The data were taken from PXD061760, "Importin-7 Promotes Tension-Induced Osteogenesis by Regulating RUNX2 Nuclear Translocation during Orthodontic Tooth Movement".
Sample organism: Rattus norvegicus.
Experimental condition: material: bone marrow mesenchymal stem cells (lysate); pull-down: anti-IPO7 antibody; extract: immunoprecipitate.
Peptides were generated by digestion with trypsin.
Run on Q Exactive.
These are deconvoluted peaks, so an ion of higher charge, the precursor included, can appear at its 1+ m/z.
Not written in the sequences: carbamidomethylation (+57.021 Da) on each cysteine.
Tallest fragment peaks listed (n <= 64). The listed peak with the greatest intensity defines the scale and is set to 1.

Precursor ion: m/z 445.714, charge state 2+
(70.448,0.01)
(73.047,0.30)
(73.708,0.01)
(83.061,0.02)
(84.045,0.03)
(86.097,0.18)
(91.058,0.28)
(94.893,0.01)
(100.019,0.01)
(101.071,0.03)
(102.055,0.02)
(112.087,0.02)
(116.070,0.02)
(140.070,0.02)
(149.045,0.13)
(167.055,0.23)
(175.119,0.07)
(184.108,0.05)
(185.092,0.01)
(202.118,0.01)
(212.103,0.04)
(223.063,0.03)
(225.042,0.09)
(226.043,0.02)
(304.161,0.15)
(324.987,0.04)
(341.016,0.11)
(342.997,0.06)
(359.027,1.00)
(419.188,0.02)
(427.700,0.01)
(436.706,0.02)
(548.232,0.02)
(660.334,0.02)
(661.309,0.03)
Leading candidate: QTLEN(+0.98)ER
Estimated confidence: 0.90
PTMs: deamidation on N5 | Monoisotopic mass: 889.4141 Da | Bonds covered: 5 of 6 | Protein match: Myosin-9 (Myh9, Q62812) | Location: 1220-1226 | Observed mass: 889.413 Da | Order not shown by the fragments: Q1-T2
Peak labels:
(70.448,0.01) ?
(73.047,0.30) ?
(73.708,0.01) ?
(83.061,0.02) ?
(84.045,0.03) immonium E-H2O
(86.097,0.18) immonium L/I
(91.058,0.28) ?
(94.893,0.01) ?
(100.019,0.01) ?
(101.071,0.03) a1
(102.055,0.02) immonium E
(112.087,0.02) immonium R-NH3
(116.070,0.02) ?
(140.070,0.02) ?
(149.045,0.13) ?
(167.055,0.23) ?
(175.119,0.07) y1
(184.108,0.05) ?
(185.092,0.01) ?
(202.118,0.01) a2
(212.103,0.04) b2-H2O
(223.063,0.03) ?
(225.042,0.09) ?
(226.043,0.02) ?
(304.161,0.15) y2
(324.987,0.04) ?
(341.016,0.11) ?
(342.997,0.06) ?
(359.027,1.00) ?
(419.188,0.02) y3
(427.700,0.01) ?
(436.706,0.02) precursor-H2O 2+
(548.232,0.02) y4
(660.334,0.02) ?
(661.309,0.03) y5